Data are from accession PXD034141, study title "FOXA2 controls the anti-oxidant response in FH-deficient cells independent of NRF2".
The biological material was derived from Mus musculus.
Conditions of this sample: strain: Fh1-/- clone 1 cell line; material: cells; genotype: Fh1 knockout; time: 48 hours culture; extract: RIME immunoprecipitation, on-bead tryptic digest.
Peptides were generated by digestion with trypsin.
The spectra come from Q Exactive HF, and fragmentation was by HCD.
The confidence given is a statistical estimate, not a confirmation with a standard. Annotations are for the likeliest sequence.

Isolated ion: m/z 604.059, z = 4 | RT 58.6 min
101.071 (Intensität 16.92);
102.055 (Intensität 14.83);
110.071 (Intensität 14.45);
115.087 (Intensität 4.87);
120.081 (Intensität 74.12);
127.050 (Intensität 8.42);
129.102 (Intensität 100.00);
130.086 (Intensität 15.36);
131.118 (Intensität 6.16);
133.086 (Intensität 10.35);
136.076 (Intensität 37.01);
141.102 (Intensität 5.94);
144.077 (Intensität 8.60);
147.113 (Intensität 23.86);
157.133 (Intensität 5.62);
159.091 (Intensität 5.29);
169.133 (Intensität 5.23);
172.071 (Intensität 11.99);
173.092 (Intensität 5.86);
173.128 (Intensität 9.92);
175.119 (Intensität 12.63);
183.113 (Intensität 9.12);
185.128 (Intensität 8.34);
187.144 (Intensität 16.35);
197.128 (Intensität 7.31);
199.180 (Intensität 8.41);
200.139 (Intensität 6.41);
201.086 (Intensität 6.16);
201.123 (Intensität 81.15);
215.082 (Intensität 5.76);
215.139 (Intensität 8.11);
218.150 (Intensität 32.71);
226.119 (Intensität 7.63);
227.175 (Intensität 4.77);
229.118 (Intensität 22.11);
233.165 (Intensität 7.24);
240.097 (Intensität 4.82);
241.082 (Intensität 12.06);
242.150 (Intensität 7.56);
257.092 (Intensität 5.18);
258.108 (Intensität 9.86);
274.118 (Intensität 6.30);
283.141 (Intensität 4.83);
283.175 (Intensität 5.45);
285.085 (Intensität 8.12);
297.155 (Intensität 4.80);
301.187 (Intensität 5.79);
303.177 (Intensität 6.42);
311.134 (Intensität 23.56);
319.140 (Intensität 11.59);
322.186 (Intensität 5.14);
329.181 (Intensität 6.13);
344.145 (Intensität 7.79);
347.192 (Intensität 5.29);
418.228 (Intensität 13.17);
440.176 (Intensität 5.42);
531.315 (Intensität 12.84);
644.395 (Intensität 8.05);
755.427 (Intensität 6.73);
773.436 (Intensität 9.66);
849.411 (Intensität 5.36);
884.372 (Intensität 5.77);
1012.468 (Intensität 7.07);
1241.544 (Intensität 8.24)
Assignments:
129.102 → y1-H2O
201.123 → a2
136.076 → imm Y
218.150 → y2
147.113 → y1
229.118 → b2
101.071 → imm Q
130.086 → y1-NH3
102.055 → imm E
110.071 → imm H
418.228 → y4
531.315 → y5
644.395 → y6
200.139 → y2-H2O
329.181 → y3-H2O
159.091 → imm W
347.192 → y3
Candidates, best first:
- (+26)-TTLQQDPSAHVYWESLIAEAK (prob. 35%)